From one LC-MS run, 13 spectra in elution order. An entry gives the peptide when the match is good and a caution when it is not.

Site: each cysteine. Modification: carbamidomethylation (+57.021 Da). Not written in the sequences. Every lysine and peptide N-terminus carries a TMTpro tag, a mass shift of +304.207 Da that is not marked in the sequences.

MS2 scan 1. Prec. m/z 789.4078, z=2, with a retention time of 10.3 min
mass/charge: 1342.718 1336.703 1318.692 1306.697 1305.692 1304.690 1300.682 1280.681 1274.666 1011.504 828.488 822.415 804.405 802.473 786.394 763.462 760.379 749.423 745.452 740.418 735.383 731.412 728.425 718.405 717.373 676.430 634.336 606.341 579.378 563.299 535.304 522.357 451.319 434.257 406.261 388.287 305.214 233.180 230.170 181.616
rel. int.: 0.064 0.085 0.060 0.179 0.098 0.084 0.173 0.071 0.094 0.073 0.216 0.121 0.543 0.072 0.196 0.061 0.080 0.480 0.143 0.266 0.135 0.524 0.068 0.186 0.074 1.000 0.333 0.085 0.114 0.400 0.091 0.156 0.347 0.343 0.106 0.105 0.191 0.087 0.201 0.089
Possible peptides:
1. EEATS[Phospho]PGAK | good, 95%
Error: +1.0 ppm; Protein match: Transcription factor 20 (TCF20, Q9UGU0); Species: Homo sapiens; Observed mass: 1576.801 Da; Order taken from the database: none
Peak labels:
* 676.430 = y4
* 804.405 = b5-H3PO4
* 563.299 = b2
* 451.319 = y1
* 434.257 = b1
* 634.336 = b3
* 740.418 = prec-H3PO4 2+
* 305.214 = intact tag
* 522.357 = y2
* 745.452 = y5-H3PO4
* 735.383 = b4
* 579.378 = y3
* 406.261 = a1
* 535.304 = a2
* 606.341 = a3
* 717.373 = b4-H2O

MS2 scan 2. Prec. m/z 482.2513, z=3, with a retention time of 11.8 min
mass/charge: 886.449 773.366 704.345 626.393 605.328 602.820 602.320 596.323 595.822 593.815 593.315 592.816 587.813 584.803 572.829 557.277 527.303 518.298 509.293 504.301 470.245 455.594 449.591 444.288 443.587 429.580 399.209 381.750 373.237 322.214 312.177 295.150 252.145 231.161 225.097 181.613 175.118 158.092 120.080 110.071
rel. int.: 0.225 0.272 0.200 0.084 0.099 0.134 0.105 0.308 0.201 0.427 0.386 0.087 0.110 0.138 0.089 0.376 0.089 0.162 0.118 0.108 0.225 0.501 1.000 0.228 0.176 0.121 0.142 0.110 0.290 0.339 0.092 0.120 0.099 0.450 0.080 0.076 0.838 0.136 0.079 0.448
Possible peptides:
1. RIS[Phospho]FSASHR | firm, 99%
Error: +0.8 ppm; Protein match: 6-pyruvoyl tetrahydrobiopterin synthase (PTS, Q03393); Species: Homo sapiens; Observed mass: 1443.732 Da; Order taken from the database: I2-S3
Peak labels:
* 449.591 = prec-H3PO4 3+
* 175.118 = y1
* 231.161 = b1 2+
* 110.071 = imm(H)
* 557.277 = y5
* 322.214 = b3-H3PO4 2+
* 773.366 = y7-H3PO4
* 470.245 = y4
* 886.449 = y8-H3PO4
* 704.345 = y6
* 518.298 = b7-H3PO4 2+
* 399.209 = y3
* 158.092 = y1-NH3
* 295.150 = y2-NH3
* 312.177 = y2
* 225.097 = internal-SH
* 120.080 = imm(F)

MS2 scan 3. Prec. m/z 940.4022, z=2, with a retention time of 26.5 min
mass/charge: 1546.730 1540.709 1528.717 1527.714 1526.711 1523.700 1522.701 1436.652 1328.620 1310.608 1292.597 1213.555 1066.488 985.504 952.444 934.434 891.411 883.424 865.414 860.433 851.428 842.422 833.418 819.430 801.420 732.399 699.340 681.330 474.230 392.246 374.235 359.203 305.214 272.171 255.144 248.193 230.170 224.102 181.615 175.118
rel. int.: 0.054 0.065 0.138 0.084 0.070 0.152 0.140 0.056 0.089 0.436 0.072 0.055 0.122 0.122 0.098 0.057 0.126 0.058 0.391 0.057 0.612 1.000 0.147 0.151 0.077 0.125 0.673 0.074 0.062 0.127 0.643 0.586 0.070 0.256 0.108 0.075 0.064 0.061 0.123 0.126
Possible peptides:
1. S[Phospho]PFNSPS[Phospho]PQDSPR | firm, 98%
Error: +1.2 ppm; Protein match: Nuclear factor 1 C-type (NFIC, P08651); Species: Homo sapiens; Observed mass: 1878.790 Da; Order taken from the database: S1-S7, P8-Q9
Peak labels:
* 699.340 = y6
* 359.203 = y3
* 1310.608 = y12-H3PO4
* 865.414 = y8-H3PO4
* 272.171 = y2
* 819.430 = b5-H3PO4
* 175.118 = y1
* 891.411 = prec-H3PO4 2+
* 732.399 = b4-H3PO4
* 1066.488 = y10-H3PO4
* 255.144 = y2-NH3
* 952.444 = y9-H3PO4
* 681.330 = y6-H2O
* 305.214 = intact tag
* 474.230 = y4
* 1213.555 = y11-H3PO4

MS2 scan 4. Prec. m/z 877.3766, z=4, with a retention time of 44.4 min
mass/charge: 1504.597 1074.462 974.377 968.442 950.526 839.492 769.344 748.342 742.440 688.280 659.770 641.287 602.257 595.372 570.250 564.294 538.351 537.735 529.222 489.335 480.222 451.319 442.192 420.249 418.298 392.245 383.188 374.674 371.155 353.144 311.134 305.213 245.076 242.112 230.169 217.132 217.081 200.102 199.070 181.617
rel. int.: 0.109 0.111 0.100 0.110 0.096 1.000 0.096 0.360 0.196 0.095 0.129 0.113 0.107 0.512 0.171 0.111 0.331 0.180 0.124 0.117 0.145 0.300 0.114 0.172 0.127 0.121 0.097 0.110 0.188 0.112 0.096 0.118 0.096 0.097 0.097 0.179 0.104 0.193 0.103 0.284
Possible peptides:
1. SGDS[Phospho]DQT[Phospho]DEDGEPGSEAQAQAQPFGSK | tentative, 45%
2. SGDS[Phospho]DQTDEDGEPGS[Phospho]EAQAQAQPFGSK | tentative, 40%
Localization is not certain.
Protein match: Melanophilin (MLPH, Q9BV36); Species: Homo sapiens; Observed mass: 3505.477 Da
Peak labels, taking the likeliest candidate:
* 839.492 = y5
* 595.372 = y3
* 748.342 = b5-H3PO4
* 538.351 = y2
* 451.319 = y1
* 742.440 = y4
* 200.102 = internal-AQ
* 371.155 = internal-EPGS
* 420.249 = y5 2+
* 570.250 = internal-PGSEAQ
* 392.245 = b1
* 305.213 = intact tag
* 442.192 = internal-PGSEA
* 564.294 = b3
* 217.081 = internal-SE
* 199.070 = internal-SE-H2O
* 974.377 = b6
* 242.112 = internal-PGS
* 245.076 = internal-DE
* 950.526 = y6-NH3

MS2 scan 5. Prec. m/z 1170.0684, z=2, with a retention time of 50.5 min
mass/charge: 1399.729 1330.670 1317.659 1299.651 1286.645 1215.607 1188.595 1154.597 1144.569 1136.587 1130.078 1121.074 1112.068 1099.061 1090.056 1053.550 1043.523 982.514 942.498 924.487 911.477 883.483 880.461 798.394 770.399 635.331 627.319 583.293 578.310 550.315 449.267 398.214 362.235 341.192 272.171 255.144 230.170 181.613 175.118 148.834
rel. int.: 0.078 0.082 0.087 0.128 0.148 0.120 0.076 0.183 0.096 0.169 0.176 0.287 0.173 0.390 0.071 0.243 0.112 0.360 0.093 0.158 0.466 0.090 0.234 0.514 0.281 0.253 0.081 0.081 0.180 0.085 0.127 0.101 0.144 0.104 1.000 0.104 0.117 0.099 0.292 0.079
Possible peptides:
1. GSEGYLAATYPTVGQTS[Phospho]PR | firm, 98%
Error: +2.4 ppm; Protein match: Neurofibromin (NF1, P21359); Species: Homo sapiens; Observed mass: 2338.122 Da; Order taken from the database: P11-S17
Peak labels:
* 272.171 = y2
* 798.394 = b5
* 911.477 = b6
* 982.514 = b7
* 175.118 = y1
* 1121.074 = prec-H3PO4 2+
* 770.399 = a5
* 635.331 = b4
* 1053.550 = b8
* 1154.597 = b9
* 578.310 = b3
* 1136.587 = b9-H2O
* 924.487 = y9-H3PO4
* 362.235 = b1
* 1299.651 = b10-H2O
* 449.267 = b2
* 255.144 = y2-NH3
* 341.192 = y3-H3PO4
* 883.483 = a6
* 1317.659 = b10
* 550.315 = a3
* 1330.670 = y13-H3PO4
* 627.319 = y6-H3PO4
* 1188.595 = y11-H3PO4

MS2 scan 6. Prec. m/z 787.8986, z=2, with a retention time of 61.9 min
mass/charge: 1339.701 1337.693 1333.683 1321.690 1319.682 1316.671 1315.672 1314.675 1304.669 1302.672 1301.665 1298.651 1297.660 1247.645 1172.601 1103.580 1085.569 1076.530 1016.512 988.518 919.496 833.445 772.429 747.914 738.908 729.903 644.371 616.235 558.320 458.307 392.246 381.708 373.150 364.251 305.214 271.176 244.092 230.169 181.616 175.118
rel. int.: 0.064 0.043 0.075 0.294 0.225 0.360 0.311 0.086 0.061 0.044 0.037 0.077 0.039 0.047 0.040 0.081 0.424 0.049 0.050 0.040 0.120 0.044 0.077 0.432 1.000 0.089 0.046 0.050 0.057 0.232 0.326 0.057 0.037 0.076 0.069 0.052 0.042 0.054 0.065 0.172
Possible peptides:
1. SPS[Phospho]FGAGEGLLR | firm, 99%
Error: +0.0 ppm; Protein match: Rho guanine nucleotide exchange factor 17 (ARHGEF17, Q96PE2); Species: Homo sapiens; Observed mass: 1573.783 Da; Order taken from the database: P2-S3, G5-A6, G7-E8, G9-L11
Peak labels:
* 738.908 = prec-H3PO4 2+
* 1085.569 = y11-H3PO4
* 392.246 = b1
* 458.307 = y4
* 175.118 = y1
* 919.496 = y9
* 772.429 = y8
* 364.251 = a1
* 305.214 = intact tag
* 558.320 = b3-H3PO4
* 271.176 = y2-NH3
* 1076.530 = b9-H3PO4
* 644.371 = y6
* 833.445 = b6-H3PO4
* 244.092 = internal-GEG
* 988.518 = y10-H3PO4

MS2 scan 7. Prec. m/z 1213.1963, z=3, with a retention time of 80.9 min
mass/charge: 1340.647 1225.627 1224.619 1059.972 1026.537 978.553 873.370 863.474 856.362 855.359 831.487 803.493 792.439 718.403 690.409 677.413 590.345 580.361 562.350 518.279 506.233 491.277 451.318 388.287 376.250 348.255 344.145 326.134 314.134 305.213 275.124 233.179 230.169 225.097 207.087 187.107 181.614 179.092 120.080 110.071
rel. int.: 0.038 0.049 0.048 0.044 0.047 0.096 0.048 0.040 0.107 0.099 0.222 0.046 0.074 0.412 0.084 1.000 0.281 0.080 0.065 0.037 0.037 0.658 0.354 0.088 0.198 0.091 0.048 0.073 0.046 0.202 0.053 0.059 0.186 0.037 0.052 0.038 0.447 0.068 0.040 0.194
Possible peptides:
1. ADVQLFMDDDS[Phospho]YSHHS[Phospho]GLEYADPEK | speculative, 30%
2. ADVQLFMDDDSYS[Phospho]HHS[Phospho]GLEYADPEK | speculative, 25%
3. ADVQLFMDDDS[Phospho]YS[Phospho]HHSGLEYADPEK | speculative, 20%
4. ADVQLFMDDDSY[Phospho]SHHS[Phospho]GLEYADPEK | speculative, 10%
Localization is not certain.
Observed mass: 3636.567 Da
Peak labels, taking the likeliest candidate:
* 677.413 = y3
* 491.277 = b2
* 718.403 = b4
* 451.318 = y1
* 590.345 = b3
* 831.487 = b5
* 305.213 = intact tag
* 376.250 = b1
* 110.071 = imm(H)
* 978.553 = b6
* 348.255 = a1
* 690.409 = a4
* 580.361 = y2
* 792.439 = y4
* 562.350 = a3
* 275.124 = internal-HH
* 207.087 = internal-SH-H2O
* 1225.627 = b8 M+1
* 1224.619 = b8
* 1026.537 = y6
* 803.493 = a5
* 863.474 = y5
* 120.080 = imm(F)
* 225.097 = internal-SH

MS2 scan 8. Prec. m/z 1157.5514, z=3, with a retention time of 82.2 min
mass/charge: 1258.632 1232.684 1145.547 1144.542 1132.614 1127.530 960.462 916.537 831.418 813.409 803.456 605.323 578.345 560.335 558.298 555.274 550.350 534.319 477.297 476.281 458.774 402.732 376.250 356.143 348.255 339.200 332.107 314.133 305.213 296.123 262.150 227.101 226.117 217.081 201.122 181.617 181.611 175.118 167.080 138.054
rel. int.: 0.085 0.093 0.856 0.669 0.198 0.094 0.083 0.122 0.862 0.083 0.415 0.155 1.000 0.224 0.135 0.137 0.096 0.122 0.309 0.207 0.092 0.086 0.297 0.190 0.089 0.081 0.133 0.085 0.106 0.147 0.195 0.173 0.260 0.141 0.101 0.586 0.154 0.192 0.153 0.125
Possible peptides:
1. ATTPQLTDVS[Phospho]EDLDQQSLPSEPEETLSR | tentative, 55%
2. ATTPQLTDVSEDLDQQS[Phospho]LPSEPEETLSR | speculative, 35%
Localization is not certain.
Protein match: Reticulophagy regulator 2 (RETREG2, Q8NC44); Species: Homo sapiens; Observed mass: 3469.632 Da
Peak labels, taking the likeliest candidate:
* 578.345 = b3
* 831.418 = y7
* 1145.547 = y10 M+1
* 1144.542 = y10
* 803.456 = b5
* 477.297 = b2
* 376.250 = b1
* 226.117 = internal-PQ
* 560.335 = b3-H2O
* 476.281 = y4
* 1132.614 = b8
* 262.150 = y2
* 175.118 = y1
* 356.143 = internal-EPE
* 227.101 = internal-EP
* 605.323 = y5
* 296.123 = internal-PSE-H2O
* 217.081 = internal-TD
* 555.274 = internal-PQLTD
* 916.537 = b6
* 305.213 = intact tag
* 201.122 = internal-SL
* 550.350 = a3
* 348.255 = a1
* 314.133 = internal-PSE
* 813.409 = y7-H2O
* 960.462 = y8
* 339.200 = internal-PQL

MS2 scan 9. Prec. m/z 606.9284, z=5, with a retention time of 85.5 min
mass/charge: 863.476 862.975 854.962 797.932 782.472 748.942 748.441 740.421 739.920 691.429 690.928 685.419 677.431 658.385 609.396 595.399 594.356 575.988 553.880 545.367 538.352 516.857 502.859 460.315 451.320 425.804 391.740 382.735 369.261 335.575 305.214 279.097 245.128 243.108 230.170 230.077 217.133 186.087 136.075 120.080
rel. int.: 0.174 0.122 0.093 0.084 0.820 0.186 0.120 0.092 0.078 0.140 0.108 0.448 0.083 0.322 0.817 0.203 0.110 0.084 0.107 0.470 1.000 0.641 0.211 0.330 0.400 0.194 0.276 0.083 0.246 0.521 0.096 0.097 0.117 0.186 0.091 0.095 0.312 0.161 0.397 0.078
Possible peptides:
1. KLS[Phospho]LGQYDNDAGGQLPFSK | firm, 99%
Error: +0.4 ppm; Protein match: Tensin-3 (TNS3, Q68CZ2); Species: Homo sapiens; Observed mass: 3029.606 Da; Order taken from the database: S3-G5, D8-L15
Peak labels:
* 538.352 = y2
* 782.472 = y4
* 609.396 = b6-H3PO4 2+
* 516.857 = b4-H3PO4 2+
* 545.367 = b5-H3PO4 2+
* 685.419 = y3
* 451.320 = y1
* 136.075 = imm(Y)
* 460.315 = b3-H3PO4 2+
* 658.385 = b6 2+
* 217.133 = internal-PF-CO
* 391.740 = y4 2+
* 369.261 = b1 2+
* 425.804 = b2 2+
* 748.942 = b8-H3PO4 2+ M+1
* 243.108 = internal-GGQ
* 863.476 = b10-H3PO4 2+ M+1
* 186.087 = internal-GQ
* 691.429 = b7-H3PO4 2+ M+1
* 862.975 = b10-H3PO4 2+
* 748.441 = b8-H3PO4 2+
* 245.128 = internal-PF
* 594.356 = b5 2+
* 690.928 = b7-H3PO4 2+
* 279.097 = internal-YD
* 305.214 = intact tag
* 230.077 = internal-DN
* 740.421 = b7 2+ M+1
* 382.735 = y4-H2O 2+
* 739.920 = b7 2+
* 120.080 = imm(F)

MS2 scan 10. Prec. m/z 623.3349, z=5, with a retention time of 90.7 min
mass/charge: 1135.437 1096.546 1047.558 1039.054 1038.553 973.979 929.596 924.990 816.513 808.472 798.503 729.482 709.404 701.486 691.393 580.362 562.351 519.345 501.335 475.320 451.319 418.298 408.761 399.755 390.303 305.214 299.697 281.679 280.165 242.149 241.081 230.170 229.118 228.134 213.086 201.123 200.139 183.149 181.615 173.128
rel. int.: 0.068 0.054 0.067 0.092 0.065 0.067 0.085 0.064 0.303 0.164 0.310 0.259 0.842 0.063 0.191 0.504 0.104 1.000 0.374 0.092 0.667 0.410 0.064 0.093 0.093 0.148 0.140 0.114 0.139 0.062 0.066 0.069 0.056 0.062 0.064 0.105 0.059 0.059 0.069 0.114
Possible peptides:
1. ITPLSLQTQGSS[Phospho]HETLNIVEEK | speculative, 25%
2. ITPLSLQTQGS[Phospho]SHETLNIVEEK | speculative, 25%
3. ITPLSLQT[Phospho]QGSSHETLNIVEEK | speculative, 20%
4. ITPLSLQTQGSSHET[Phospho]LNIVEEK | speculative, 20%
Localization is not certain.
Protein match: Band 4.1-like protein 2 (EPB41L2, O43491); Species: Homo sapiens; Observed mass: 3111.638 Da
Peak labels, taking the likeliest candidate:
* 519.345 = b2
* 709.404 = y3
* 451.319 = y1
* 580.362 = y2
* 418.298 = b1
* 501.335 = b2-H2O
* 798.503 = b5-H2O
* 816.513 = b5
* 729.482 = b4
* 691.393 = y3-H2O
* 808.472 = y4
* 305.214 = intact tag
* 173.128 = internal-LS-CO
* 281.679 = y2-H2O 2+
* 201.123 = internal-LS
* 562.351 = y2-H2O
* 390.303 = a1
* 929.596 = b6
* 1047.558 = b17-H3PO4 2+
* 973.979 = b15-H2O 2+
* 701.486 = a4
* 242.149 = internal-LQ
* 228.134 = internal-LN
* 200.139 = internal-LN-CO
* 229.118 = internal-VE
* 1096.546 = b17 2+

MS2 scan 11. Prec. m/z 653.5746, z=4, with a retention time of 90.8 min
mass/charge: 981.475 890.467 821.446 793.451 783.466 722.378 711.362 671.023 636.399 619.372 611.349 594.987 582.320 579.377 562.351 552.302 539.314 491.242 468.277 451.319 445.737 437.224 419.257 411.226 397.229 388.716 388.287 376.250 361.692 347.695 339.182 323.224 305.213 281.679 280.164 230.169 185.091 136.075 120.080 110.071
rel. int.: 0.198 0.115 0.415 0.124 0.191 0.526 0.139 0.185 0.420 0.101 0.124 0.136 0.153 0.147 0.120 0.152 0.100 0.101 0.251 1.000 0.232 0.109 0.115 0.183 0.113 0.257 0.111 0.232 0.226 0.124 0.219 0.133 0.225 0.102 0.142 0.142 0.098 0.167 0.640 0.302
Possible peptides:
1. YAS[Phospho]NVCFTTLGTEFGQK | firm, 99%
Error: +0.3 ppm; Protein match: Sacsin (SACS, Q9NZJ4); Species: Homo sapiens; Observed mass: 2610.269 Da; Order taken from the database: S3-E13
Peak labels:
* 451.319 = y1
* 120.080 = imm(F)
* 722.378 = b4-H3PO4
* 636.399 = y3
* 821.446 = b5-H3PO4
* 468.277 = b1
* 305.213 = intact tag
* 981.475 = b6-H3PO4
* 783.466 = y4
* 136.075 = imm(Y)
* 579.377 = y2
* 562.351 = y2-NH3
* 281.679 = y2-NH3 2+
* 619.372 = y3-NH3
* 539.314 = b2

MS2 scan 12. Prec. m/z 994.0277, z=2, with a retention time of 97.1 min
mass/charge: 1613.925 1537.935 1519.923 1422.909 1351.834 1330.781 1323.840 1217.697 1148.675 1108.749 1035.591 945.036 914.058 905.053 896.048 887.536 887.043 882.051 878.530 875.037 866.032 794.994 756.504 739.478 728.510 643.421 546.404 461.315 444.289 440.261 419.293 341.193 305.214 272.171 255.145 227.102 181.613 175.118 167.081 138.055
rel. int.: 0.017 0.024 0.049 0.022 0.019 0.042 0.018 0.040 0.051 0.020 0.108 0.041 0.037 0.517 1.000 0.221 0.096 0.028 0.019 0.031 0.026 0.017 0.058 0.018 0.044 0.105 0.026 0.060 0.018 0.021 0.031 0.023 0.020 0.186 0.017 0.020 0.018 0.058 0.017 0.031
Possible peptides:
1. RLS[Phospho]LPGLLSQVS[Phospho]PR | firm, 99%
Error: +1.0 ppm; Protein match: Alsin (ALS2, Q96Q42); Species: Homo sapiens; Observed mass: 1986.041 Da; Order taken from the database: L2-S12
Peak labels:
* 272.171 = y2
* 1035.591 = y10-H3PO4
* 643.421 = b3-H3PO4
* 461.315 = b1
* 175.118 = y1
* 756.504 = b4-H3PO4
* 1148.675 = y11-H3PO4
* 945.036 = prec-H3PO4 2+
* 1217.697 = b8-NH3
* 546.404 = a2
* 341.193 = y3-H3PO4
* 440.261 = y4-H3PO4
* 305.214 = intact tag
* 1351.834 = b10-H3PO4
* 255.145 = y2-NH3

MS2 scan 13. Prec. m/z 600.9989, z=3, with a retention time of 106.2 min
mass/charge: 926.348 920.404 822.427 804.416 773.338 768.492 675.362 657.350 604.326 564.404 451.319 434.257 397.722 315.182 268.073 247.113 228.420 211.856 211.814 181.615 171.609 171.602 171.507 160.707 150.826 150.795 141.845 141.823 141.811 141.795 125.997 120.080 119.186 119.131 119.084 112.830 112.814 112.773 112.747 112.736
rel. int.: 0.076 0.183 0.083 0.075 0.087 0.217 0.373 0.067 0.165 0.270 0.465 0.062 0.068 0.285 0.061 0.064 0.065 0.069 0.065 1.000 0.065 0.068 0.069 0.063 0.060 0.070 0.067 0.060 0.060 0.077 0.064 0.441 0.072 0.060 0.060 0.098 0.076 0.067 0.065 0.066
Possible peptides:
1. ES[Phospho]TAFLGFLK | fair, 65%
2. EST[Phospho]AFLGFLK | speculative, 35%
Localization is not certain.
Protein match: Autophagy-related protein 9A (ATG9A, Q7Z3C6); Species: Homo sapiens; Observed mass: 1799.975 Da
Peak labels, taking the likeliest candidate:
* 451.319 = y1
* 120.080 = imm(F)
* 675.362 = b4-H3PO4
* 564.404 = y2
* 768.492 = y4
* 920.404 = b5
* 604.326 = b3-H3PO4
* 773.338 = b4
* 822.427 = b5-H3PO4
* 434.257 = b1

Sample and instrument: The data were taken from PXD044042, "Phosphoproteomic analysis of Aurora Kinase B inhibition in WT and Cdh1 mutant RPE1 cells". Derived from Homo sapiens. The study asks how inhibition of Aurora kinase B with barasertib changes protein phosphorylation in wild-type and Cdh1 mutant RPE1 cells. Conditions were multiplexed with TMT16 labelling, and phosphopeptides were enriched and analysed; both runs hold the pooled labelled mix. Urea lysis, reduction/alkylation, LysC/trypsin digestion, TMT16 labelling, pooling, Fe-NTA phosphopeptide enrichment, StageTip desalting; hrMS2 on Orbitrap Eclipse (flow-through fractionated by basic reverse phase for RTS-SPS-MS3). Digest: trypsin. Run on Orbitrap Eclipse, fragmented with HCD.